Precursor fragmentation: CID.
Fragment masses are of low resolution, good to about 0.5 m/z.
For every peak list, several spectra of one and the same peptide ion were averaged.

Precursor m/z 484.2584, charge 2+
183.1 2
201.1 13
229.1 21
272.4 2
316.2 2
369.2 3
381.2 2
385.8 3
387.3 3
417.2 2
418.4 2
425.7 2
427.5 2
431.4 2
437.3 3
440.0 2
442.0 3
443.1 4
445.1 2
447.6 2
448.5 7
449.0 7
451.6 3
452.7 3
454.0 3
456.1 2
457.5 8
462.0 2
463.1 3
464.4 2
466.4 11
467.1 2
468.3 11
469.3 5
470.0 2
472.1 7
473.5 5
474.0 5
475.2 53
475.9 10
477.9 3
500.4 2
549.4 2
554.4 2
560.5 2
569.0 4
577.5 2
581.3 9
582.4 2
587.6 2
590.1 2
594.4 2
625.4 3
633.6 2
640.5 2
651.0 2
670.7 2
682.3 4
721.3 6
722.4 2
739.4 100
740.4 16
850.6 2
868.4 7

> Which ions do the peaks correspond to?
201.1 [a2] | 229.1 [b2] | 369.2 [b4-H2O] | 381.2 [y3] | 387.3 [b4] | 468.3 [y4] | 475.2 [prec-H2O++] | 500.4 [b5] | 581.3 [y5] | 582.4 [y5 isotope] | 682.3 [y6] | 721.3 [y7-H2O] | 739.4 [y7] | 740.4 [y7 isotope] | 868.4 [y8]

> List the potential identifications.
VEGTISFSK 99%

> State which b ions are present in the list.
b2, b4 and b5.

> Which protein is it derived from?
Ribosomal protein arginine N-methyltransferase rmt3 (rmt3, O13648), residues 507 to 515.

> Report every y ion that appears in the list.
y3, y4, y5, y6, y7 and y8.